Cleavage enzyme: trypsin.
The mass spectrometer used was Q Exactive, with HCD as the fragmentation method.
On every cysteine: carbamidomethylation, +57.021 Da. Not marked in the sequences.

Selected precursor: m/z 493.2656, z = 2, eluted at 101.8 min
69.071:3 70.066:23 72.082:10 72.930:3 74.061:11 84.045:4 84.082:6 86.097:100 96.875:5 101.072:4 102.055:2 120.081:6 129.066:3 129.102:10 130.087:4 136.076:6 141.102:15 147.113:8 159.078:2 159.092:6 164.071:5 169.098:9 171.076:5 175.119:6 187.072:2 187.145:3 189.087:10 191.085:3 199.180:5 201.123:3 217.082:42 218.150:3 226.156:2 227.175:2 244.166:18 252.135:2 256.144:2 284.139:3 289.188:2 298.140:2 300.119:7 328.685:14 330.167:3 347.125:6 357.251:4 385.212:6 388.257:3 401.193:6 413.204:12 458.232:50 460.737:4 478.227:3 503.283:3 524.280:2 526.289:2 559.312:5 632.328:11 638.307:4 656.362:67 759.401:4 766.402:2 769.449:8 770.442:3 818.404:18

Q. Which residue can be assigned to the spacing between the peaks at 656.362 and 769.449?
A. The gap amounts to 113.087; the matching residue is leucine or isoleucine (L/I) at residue mass 113.084.

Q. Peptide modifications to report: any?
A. No modification to report.

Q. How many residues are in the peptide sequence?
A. A total of 9 residues.

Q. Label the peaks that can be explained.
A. y1 at 147.113, y2 at 244.166, y3 at 357.251, y5 at 559.312, y6 at 656.362, y6^2 at 328.685, y7 at 769.449, b2 at 217.082, b3 at 330.167, y1-H2O at 129.102, y1-NH3 at 130.087, y2-H2O at 226.156, a1 at 74.061, a2 at 189.087, internal PSD at 300.119, internal DIPS at 413.204, imm(P) at 70.066, imm(K-NH3) at 84.082, imm(L/I) at 86.097

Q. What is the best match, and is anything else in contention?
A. TDIPSDLPK
Estimated probability: 99%
Likely co-fragmented peptide: APWEDVAAK (2+, m/z 493.75): b2 at 169.098, y2 at 218.150, y3 at 289.188, y4 at 388.257, y5 at 503.283, y6 at 632.328, y7 at 818.404